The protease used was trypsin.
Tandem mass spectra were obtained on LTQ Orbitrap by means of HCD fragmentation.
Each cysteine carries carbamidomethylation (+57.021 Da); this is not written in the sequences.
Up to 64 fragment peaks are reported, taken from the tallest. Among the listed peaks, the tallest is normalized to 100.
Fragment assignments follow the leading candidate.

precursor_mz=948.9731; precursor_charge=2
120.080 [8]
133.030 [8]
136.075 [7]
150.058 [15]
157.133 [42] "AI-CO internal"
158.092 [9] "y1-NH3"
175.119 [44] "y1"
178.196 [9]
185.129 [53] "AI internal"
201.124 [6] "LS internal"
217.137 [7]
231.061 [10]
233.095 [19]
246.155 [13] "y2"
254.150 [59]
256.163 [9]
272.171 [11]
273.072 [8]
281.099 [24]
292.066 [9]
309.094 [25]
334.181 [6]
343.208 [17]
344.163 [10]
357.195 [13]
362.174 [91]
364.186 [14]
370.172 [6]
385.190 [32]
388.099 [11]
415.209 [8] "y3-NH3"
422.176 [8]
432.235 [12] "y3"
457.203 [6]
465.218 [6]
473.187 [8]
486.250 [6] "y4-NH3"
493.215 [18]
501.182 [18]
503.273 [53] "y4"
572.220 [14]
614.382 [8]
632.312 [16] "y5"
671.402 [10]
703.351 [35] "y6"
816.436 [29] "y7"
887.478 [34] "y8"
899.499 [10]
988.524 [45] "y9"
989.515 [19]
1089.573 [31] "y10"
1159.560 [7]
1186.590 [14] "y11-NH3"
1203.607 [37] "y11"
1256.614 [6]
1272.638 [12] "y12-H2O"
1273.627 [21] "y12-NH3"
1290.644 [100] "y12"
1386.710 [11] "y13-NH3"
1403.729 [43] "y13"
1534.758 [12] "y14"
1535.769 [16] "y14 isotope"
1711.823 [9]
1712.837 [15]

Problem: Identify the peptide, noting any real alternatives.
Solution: {"[Dimethyl:2H(4)]-AVCMLSNTTAIAEAWAR": "highly likely"}